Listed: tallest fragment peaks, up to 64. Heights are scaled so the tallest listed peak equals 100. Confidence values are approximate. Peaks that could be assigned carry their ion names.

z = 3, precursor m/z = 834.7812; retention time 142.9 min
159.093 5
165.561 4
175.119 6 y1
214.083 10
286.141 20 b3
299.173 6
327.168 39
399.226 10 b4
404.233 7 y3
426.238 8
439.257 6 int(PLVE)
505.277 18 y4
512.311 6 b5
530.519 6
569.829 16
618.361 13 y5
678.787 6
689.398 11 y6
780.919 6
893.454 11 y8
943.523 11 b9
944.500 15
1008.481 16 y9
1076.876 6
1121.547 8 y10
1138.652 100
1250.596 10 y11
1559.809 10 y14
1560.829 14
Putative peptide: DGLLLFGQVPLVEIDGM[+15.9949]ALTQTR (confidence 99%)
Modifications: oxidation on M17
Formula: C111H184N28O35S
Theoretical neutral mass: 2501.3200 Da
Precursor error: +0.7 ppm
Intensity explained: 40%
Bond coverage: 13 of 22
Protein match: glutathione transferase (LOC100510917, A0A8D1U0W5)
Residues: 47-69
Taxon: Sus scrofa

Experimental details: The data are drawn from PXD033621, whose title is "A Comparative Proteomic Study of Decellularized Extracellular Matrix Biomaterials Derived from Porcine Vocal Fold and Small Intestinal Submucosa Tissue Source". Material from Sus scrofa was analysed. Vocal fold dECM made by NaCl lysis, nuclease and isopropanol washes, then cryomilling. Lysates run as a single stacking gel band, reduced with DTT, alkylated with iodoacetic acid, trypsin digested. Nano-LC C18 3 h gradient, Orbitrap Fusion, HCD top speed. The sample: material: vocal fold; treatment: decellularized. Proteins were proteolysed with trypsin. What were the spectra measured on? Orbitrap Fusion.